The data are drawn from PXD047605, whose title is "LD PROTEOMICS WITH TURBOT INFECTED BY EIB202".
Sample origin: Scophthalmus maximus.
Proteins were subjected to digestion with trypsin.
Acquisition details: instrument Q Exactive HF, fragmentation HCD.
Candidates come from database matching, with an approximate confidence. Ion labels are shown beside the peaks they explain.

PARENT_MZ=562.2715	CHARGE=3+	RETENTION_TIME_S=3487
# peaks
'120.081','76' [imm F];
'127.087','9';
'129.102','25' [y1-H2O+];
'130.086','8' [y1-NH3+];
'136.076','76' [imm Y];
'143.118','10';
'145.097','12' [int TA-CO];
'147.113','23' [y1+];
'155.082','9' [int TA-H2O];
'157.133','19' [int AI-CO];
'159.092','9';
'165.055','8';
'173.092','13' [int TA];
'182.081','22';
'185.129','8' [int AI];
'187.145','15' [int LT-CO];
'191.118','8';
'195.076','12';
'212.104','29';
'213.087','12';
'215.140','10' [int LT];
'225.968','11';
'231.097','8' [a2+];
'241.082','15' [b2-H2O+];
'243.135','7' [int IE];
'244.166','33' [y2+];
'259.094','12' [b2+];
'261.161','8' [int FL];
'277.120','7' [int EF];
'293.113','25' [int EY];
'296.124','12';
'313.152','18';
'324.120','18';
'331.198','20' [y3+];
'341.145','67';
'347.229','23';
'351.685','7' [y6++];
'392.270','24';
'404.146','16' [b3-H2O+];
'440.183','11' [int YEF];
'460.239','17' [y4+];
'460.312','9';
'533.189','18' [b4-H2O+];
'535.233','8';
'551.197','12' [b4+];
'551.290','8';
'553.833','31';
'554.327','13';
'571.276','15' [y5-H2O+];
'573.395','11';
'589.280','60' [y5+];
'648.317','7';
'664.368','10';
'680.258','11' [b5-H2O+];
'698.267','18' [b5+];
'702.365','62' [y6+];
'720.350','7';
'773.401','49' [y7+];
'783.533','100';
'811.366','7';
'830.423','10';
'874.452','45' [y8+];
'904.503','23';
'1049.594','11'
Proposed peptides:
1) EEYEFLTAIEESPK (almost certain)
Error: +2.8 ppm; Bond coverage: 11 of 13; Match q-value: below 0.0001; Taxon: Scophthalmus maximus; Precursor neutral mass: 1683.793 Da; Order not shown by the fragments: Y3-E4